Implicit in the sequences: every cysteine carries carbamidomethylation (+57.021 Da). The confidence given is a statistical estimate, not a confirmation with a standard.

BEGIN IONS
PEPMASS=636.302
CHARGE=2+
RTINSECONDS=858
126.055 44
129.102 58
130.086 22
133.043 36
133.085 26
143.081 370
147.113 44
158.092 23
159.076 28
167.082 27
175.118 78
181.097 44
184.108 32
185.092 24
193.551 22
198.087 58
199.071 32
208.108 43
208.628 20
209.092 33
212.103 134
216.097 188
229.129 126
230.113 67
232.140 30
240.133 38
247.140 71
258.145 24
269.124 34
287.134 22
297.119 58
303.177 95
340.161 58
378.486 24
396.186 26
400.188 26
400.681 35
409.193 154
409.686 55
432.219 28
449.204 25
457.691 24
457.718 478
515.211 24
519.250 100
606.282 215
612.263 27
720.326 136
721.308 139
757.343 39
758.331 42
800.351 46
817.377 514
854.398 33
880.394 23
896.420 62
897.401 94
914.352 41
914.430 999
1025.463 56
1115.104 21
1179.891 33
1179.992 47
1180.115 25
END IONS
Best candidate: AASQPPNSSEAGR (99%)
Mods: none; Chemical formula: C50H82N18O21; Calculated mass: 1270.5902 Da; Intensity explained: 76%; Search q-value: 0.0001; Protein match: Ena/VASP-like protein (EVL, Q9UI08); Stretches of unproven order: none
Annotated peaks: y9 = 914.43, y8 = 817.38, y9(2+) = 457.72, b2 = 143.08, y6 = 606.28, internal SQ = 216.10, y8(2+) = 409.19, y7 = 720.33, b3-H2O = 212.10, y5 = 519.25, y3 = 303.18, y9-NH3 = 897.40, y1 = 175.12, b3 = 230.11, y9-H2O = 896.42, b4-H2O = 340.16, internal SQ-H2O = 198.09, y10-NH3 = 1025.46, y8-NH3 = 800.35, y8-NH3(2+) = 400.68, internal ASQ-H2O = 269.12, y2 = 232.14, y4 = 432.22, internal AS = 159.08, internal PPNSSE = 612.26, y8-H2O(2+) = 400.19, internal PPNS = 396.19, y9-NH3(2+) = 449.20, internal PNSSE = 515.21, y1-NH3 = 158.09, internal ASQ = 287.13

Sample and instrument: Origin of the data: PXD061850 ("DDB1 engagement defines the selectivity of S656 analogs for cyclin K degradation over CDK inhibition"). Material from Homo sapiens was analysed. The study characterises S656, a molecular glue degrader that drives CRL4-dependent degradation of cyclin K, found in a phenotypic screen of primary acute myeloid leukemia specimens. Whole-proteome mass spectrometry compared OCI-AML5 cells treated for 5 hours with 8 µM S656 or DMSO vehicle in biological triplicate. Recorded for this sample: strain: OCI-AML5; material: cells. The proteins had been digested by trypsin. MS2 spectra: HCD, acquired on Q Exactive HF.